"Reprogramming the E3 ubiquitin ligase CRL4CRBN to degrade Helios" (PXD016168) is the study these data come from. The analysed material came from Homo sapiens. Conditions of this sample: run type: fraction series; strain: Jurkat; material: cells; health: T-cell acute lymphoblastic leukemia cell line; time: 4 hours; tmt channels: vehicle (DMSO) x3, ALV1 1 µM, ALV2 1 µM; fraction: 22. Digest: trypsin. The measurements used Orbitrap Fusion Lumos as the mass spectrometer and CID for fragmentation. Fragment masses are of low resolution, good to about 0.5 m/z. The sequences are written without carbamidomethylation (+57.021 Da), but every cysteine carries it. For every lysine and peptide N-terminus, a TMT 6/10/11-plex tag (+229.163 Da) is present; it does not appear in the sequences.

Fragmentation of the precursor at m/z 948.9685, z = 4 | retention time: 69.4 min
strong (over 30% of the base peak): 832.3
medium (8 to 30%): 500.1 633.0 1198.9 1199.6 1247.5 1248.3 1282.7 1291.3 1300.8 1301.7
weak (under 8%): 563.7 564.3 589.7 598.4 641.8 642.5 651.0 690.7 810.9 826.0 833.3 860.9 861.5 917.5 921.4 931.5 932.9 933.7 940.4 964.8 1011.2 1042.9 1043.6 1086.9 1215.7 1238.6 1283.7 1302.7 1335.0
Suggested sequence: TQHSSLDQSSPPQSGVSTSYNHPVLGM(ox)YDAK
How sure: high, 90%
Runners-up: none
Theoretical neutral mass: 3791.8467 Da; Mass error: -0.5 ppm; Intensity explained: 27%; Backbone bonds with an ion: 5 of 30
Explained peaks:
y21(2+)	1247.5
b10	1300.8
b10 iso1	1301.7
b10-18	1282.7
y20(2+)	1198.9
b7(2+)	500.1
b10(2+)	651.0
b16(2+)	933.7
y9	1238.6